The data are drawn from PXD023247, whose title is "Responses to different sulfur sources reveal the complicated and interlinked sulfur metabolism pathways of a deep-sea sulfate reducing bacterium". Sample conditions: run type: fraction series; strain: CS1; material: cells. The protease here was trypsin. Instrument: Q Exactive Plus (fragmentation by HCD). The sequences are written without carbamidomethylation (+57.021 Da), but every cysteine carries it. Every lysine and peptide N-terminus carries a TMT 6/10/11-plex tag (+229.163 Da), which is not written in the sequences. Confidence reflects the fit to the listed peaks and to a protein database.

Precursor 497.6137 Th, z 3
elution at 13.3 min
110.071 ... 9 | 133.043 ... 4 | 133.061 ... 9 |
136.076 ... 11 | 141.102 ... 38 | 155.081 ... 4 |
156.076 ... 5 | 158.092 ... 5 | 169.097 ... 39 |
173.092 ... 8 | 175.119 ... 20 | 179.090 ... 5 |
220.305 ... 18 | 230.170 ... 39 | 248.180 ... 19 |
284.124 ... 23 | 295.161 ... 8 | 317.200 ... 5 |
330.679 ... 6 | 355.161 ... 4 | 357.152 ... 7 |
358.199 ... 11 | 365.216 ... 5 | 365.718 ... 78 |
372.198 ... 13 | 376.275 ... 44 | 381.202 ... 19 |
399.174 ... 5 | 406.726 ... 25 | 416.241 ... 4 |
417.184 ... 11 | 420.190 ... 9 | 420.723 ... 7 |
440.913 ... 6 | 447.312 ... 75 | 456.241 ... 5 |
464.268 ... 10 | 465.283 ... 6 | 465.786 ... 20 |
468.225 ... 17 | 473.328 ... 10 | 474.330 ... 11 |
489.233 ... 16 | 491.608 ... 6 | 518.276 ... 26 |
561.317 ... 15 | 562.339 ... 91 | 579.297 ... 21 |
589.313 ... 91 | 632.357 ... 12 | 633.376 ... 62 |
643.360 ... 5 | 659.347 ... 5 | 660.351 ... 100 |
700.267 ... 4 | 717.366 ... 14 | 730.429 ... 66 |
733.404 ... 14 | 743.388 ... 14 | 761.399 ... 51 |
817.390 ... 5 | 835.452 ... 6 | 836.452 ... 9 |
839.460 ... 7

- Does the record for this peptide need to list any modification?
  Modifications to report: none.

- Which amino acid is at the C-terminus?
  Lysine, i.e. K.

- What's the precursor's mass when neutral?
  1489.819 Da, found by subtracting 1.00728 from the m/z and multiplying the difference by 3.

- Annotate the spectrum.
  141.102 is internal-PA-CO; 155.081 is internal-AT-H2O; 169.097 is internal-PA; 173.092 is internal-AT; 230.170 is intact tag; 284.124 is internal-PAD; 317.200 is b_1; 355.161 is internal-PADA; 365.718 is y_5^2; 376.275 is y_1; 416.241 is y_6^2; 447.312 is y_2; 491.608 is parent-H2O^3; 518.276 is b_4; 561.317 is a_5; 562.339 is y_3; 579.297 is y_11-NH3^2; 589.313 is b_5; 632.357 is a_6; 633.376 is y_4; 660.351 is b_6; 730.429 is y_5; 733.404 is a_7; 743.388 is b_7-H2O; 761.399 is b_7

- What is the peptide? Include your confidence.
  SSGGAATPADAK
Confidence: very high, 99%
Next best: none found

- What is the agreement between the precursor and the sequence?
  The expected m/z is 497.6120, making the error +3.4 ppm.

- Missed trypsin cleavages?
  No missed cleavages.

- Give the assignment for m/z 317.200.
  The peak at m/z 317.200 comes from b_1, that is, the first residue (S), charge 1+.

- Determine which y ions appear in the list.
  y1, y2, y3, y4, y5 and y6.